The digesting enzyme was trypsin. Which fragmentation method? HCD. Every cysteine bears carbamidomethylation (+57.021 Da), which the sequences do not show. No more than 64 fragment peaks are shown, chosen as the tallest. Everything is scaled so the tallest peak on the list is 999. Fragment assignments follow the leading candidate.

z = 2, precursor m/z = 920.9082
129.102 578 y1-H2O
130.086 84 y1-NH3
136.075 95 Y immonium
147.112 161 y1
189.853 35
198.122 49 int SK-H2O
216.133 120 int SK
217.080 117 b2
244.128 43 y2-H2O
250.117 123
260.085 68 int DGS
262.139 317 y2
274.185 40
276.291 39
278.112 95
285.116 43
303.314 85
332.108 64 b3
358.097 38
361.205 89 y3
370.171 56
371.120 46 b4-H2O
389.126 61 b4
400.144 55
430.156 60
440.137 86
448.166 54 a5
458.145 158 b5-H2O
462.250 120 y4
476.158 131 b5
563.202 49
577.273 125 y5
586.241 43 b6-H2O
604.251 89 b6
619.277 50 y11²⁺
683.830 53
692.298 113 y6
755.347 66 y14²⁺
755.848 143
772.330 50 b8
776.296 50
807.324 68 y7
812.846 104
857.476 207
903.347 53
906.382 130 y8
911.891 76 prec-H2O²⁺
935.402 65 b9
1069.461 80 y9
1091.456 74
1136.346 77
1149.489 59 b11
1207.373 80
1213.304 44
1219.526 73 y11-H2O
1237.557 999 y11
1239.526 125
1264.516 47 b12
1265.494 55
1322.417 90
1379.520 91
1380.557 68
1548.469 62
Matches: {"SEDGSKPAYVDDDTVDK": 0.99}
PTMs: none
Monoisotopic mass: 1839.8010 Da
Error: +0.4 ppm
Intensity explained: 67%